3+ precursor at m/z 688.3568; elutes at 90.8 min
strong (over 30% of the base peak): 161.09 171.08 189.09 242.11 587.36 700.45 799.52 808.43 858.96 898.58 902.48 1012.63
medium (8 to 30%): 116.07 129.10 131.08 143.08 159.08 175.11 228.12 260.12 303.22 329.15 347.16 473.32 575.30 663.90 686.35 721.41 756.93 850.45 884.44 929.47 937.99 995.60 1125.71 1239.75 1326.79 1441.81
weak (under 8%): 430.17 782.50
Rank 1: TSASTCADSNLNVVLNGLKR, confident
Mods: none | Precursor error: +0.4 ppm | Intensity explained: 85% | Bond coverage: 16 of 19 | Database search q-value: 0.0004 | Neutral mass: 2062.049 Da | Residues the ladder does not order: T1-S2, G17-L18, K19-R20
Identified fragments: 161.09 is a2; 171.08 is b2-H2O; 189.09 is b2; 242.11 is b3-H2O; 260.12 is b3; 303.22 is y2; 329.15 is b4-H2O; 347.16 is b4; 473.32 is y4; 587.36 is y5; 663.90 is y12^2; 700.45 is y6; 721.41 is y13^2; 756.93 is y14^2; 782.50 is y7-NH3; 799.52 is y7; 808.43 is y15^2; 850.45 is y16-NH3^2; 858.96 is y16^2; 898.58 is y8; 902.48 is y17^2; 929.47 is y18-NH3^2; 937.99 is y18^2; 995.60 is y9-NH3; 1012.63 is y9; 1125.71 is y10; 1239.75 is y11; 1326.79 is y12; 1441.81 is y13

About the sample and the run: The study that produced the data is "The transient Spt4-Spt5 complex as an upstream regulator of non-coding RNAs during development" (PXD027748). This sample is of Paramecium tetraurelia origin. Conditions of this sample: material: whole-cell extract; time: beginning of sexual cycle (meiosis); medium: WGP medium, then starved; extract: anti-FLAG immunoprecipitate. Protease used: trypsin. The instrument in this experiment was Q Exactive.